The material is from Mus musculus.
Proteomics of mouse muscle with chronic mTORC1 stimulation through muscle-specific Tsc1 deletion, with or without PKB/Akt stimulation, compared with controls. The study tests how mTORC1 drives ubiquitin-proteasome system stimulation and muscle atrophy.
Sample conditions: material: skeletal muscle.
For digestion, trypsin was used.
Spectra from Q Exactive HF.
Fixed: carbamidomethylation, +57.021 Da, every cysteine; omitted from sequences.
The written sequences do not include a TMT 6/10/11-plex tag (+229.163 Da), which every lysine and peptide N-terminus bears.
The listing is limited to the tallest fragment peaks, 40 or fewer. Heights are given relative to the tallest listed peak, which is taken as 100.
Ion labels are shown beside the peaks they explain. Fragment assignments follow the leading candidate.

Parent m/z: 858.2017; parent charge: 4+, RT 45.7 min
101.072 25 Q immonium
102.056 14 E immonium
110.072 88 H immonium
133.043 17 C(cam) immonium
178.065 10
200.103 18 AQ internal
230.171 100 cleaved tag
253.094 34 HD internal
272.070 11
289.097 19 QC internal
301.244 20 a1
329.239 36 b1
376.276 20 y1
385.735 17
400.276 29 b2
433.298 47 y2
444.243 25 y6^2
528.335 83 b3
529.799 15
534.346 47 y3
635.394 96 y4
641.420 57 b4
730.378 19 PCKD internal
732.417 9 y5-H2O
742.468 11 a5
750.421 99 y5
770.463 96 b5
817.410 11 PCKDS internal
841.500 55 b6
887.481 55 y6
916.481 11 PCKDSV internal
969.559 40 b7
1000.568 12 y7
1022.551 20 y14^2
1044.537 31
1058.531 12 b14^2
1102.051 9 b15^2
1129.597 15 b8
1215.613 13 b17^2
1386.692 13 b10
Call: VAQLEAQCQEPCKDSVQIHDTTGK
Confidence: confident, 99%
Chemical formula: C136[13C]12H244N37[15N]3O48S2; Explained intensity: 94%; Bond coverage: 18 of 23; Taxon: Mus musculus; Measured neutral mass: 3428.778 Da; Order not shown by the fragments: Q9-E10, P11-D14, V16-Q17